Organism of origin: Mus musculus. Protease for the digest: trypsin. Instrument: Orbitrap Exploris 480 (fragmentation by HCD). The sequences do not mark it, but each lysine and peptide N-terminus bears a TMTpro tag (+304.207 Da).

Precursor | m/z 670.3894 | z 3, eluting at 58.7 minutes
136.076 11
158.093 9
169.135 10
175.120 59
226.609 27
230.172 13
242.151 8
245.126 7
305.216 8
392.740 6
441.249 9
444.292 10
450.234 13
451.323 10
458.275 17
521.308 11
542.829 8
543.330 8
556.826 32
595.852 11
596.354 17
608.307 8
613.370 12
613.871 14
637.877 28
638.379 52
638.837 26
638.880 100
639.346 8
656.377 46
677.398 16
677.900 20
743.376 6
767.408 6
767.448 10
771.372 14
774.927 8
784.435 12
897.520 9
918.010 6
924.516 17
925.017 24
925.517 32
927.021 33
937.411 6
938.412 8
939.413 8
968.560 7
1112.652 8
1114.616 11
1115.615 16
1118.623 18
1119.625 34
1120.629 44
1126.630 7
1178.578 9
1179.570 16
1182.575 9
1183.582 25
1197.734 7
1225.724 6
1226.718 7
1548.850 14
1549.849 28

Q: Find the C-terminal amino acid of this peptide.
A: R = arginine.

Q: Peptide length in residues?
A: Residues: 16.

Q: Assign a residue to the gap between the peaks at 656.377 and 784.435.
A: The interval measures 128.058 and matches glutamine (Q), residue mass 128.059.

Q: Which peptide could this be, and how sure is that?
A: RPPEVASAIQPTPVSR (confidence 99%)

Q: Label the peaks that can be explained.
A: y_1 (175.120), y_4 (458.275), y_6 (656.377), y_7 (784.435), y_8 (897.520), y_9 (968.560), y_11 (1126.630), y_15 (1548.850), y_15 2+ (774.927), b_4 2+ (392.740), b_7 2+ (521.308), b_8 (1112.652), b_8 2+ (556.826), b_9 (1225.724), b_9 2+ (613.370), b_10 2+ (677.398), y_1-NH3 (158.093), y_2-NH3 (245.126), y_4-NH3 (441.249), y_6-NH3 (639.346), y_7-NH3 (767.408), b_4-NH3 (767.448), a_9 (1197.734), tag ion (305.216), b_9 2+ 13C (613.871), b_10 2+ 13C (677.900), b_9 13C (1226.718)

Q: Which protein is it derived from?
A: Pro-interleukin-16 (Il16, O54824), residues 805 to 820.